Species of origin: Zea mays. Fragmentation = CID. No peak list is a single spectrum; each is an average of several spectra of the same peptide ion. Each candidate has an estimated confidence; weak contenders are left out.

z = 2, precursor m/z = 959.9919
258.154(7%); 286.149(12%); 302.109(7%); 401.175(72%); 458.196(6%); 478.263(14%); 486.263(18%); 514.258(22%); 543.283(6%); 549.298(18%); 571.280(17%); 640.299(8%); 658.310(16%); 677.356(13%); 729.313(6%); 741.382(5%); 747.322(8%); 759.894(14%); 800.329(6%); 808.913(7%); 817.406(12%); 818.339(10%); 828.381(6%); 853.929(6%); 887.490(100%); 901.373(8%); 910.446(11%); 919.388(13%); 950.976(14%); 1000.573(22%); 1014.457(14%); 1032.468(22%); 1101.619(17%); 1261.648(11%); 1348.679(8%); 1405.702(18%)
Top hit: VWDIGSC[+57.0215]TLPLQASLMK, 0.99
Calculated monoisotopic mass: 1917.9692 Da
Bond coverage: 12 of 16
Stretches of unproven order: P10-L11, S14-K17
Interpreted peaks: {"a2": 258.154, "b2": 286.149, "int. WD": 302.109, "b3": 401.175, "y4": 478.263, "a4": 486.263, "b4": 514.258, "a5": 543.283, "y5": 549.298, "b5": 571.280, "b6-H2O": 640.299, "b6": 658.310, "y6": 677.356, "y14++": 759.894, "b7-H2O": 800.329, "y15++": 817.406, "b7": 818.339, "y8": 887.490, "b8-H2O": 901.373, "y16++": 910.446, "b8": 919.388, "prec-H2O++": 950.976, "y9": 1000.573, "b9-H2O": 1014.457, "b9": 1032.468, "y10": 1101.619, "y11": 1261.648, "y12": 1348.679, "y13": 1405.702}